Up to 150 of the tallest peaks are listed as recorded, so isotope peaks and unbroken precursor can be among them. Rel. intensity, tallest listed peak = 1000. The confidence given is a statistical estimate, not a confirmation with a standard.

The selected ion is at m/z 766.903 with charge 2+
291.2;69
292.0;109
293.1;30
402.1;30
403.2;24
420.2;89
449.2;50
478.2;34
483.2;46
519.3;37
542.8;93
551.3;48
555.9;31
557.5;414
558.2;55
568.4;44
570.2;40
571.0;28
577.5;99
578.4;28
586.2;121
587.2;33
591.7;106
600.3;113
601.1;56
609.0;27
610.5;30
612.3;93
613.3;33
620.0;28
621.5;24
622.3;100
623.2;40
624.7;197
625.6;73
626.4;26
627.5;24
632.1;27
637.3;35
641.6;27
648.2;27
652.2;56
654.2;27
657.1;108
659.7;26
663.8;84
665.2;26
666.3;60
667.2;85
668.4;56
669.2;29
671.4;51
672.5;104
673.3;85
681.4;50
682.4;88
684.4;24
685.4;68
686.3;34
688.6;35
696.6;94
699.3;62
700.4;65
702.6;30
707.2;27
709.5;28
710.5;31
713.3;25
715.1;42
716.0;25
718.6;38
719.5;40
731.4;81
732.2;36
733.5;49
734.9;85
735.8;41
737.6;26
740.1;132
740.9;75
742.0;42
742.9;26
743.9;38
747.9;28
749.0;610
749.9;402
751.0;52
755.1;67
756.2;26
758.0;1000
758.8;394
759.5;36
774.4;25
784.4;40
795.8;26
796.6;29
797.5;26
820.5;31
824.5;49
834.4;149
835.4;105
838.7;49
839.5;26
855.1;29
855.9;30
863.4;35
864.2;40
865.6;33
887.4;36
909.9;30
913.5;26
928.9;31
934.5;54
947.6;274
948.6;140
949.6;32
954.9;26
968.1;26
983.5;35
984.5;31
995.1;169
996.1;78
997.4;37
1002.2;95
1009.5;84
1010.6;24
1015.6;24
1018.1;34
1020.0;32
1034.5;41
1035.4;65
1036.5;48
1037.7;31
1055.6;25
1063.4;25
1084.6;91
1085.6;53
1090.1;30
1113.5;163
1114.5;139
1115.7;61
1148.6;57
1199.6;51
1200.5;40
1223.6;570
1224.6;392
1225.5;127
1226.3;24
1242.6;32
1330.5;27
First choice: YGLN[+0.9840]HITTLVESGK, 99%
Chemical formula: C68H109N17O23 | Explained intensity: 31% | Bonds covered: 9 of 13 | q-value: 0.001 | Source protein: 60S ribosomal protein L7a (CHLRE_12g529651v5, A0A2K3D4Q4) | Measured neutral mass: 1531.791 Da
Interpreted peaks: y3+ at 291.2 | y4+ at 420.2 | y5+ at 519.3 | y7+ at 733.5 | y8+ at 834.4 | y9+ at 947.6 | y10+ at 1084.6 | y10++ at 542.8 | y11+ at 1199.6 | y11++ at 600.3 | y12++ at 657.1 | b4+ at 449.2 | b5+ at 586.2 | b6+ at 699.3 | b10+ at 1113.5 | b10++ at 557.5 | b11+ at 1242.6 | b6-H2O+ at 681.4 | b6-NH3+ at 682.4 | a5+ at 558.2 | parent-H2O++ at 758.0 | b5+ M+1 at 587.2 | y9+ M+1 at 948.6 | y10+ M+1 at 1085.6 | b10+ M+1 at 1114.5 | y11+ M+1 at 1200.5

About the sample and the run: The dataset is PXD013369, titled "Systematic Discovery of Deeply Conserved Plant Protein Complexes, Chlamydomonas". Sample organism: Chlamydomonas reinhardtii. Recorded for this sample: run type: fraction series; strain: UTEX 2337 (cell wall-less); material: whole cells; extract: nuclear extract (CelLytic PN kit); method: size exclusion fractionation (BioSep-SEC-s4000), Orbitrap Fusion; fraction: 14. Protein digestion was performed with trypsin. Fragment m/z values are accurate only to about 0.5.